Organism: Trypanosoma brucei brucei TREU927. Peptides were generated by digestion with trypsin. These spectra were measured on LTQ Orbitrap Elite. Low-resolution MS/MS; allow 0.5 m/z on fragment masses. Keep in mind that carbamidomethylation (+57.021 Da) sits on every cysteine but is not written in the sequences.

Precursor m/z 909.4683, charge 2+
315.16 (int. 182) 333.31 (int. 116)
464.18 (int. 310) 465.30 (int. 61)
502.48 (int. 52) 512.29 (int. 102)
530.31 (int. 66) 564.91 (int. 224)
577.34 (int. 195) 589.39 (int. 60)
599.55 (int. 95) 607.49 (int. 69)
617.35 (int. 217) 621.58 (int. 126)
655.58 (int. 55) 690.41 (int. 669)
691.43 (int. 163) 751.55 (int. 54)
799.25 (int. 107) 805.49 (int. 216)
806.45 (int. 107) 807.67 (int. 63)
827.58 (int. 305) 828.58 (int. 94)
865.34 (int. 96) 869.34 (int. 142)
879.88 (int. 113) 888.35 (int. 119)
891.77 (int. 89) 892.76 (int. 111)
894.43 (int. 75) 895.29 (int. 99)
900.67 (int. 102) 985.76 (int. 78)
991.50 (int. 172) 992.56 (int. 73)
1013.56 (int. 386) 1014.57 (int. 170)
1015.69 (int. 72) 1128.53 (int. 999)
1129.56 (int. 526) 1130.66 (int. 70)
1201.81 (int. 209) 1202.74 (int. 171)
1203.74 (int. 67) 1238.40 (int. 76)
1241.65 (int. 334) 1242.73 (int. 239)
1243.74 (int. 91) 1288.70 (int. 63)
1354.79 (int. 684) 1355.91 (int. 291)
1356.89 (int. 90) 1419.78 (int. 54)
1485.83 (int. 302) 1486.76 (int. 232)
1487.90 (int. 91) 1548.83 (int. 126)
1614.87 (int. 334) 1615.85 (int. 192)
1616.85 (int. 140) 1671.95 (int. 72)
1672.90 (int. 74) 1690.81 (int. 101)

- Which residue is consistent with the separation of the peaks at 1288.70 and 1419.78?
  The gap amounts to 131.08; the matching residue is methionine (M) at residue mass 131.04.

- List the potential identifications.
  * LREMSPLWDLLMEGK [99%]

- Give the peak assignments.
  333.31 y3, 464.18 y4, 577.34 y5, 690.41 y6, 805.49 y7, 991.50 y8, 1201.81 y10, 1288.70 y11, 1419.78 y12, 1548.83 y13, 530.31 b4, 617.35 b5, 827.58 b7, 1013.56 b8, 1128.53 b9, 564.91 b9++, 1241.65 b10, 621.58 b10++, 1354.79 b11, 1485.83 b12, 1614.87 b13, 1671.95 b14, 315.16 y3-H2O, 512.29 b4-H2O, 589.39 a5, 900.67 precursor-H2O++, 465.30 y4 isotope, 691.43 y6 isotope, 806.45 y7 isotope, 828.58 b7 isotope, 992.56 y8 isotope, 1014.57 b8 isotope, 1129.56 b9 isotope, 1202.74 y10 isotope, 1242.73 b10 isotope, 1355.91 b11 isotope, 1486.76 b12 isotope, 1615.85 b13 isotope, 1672.90 b14 isotope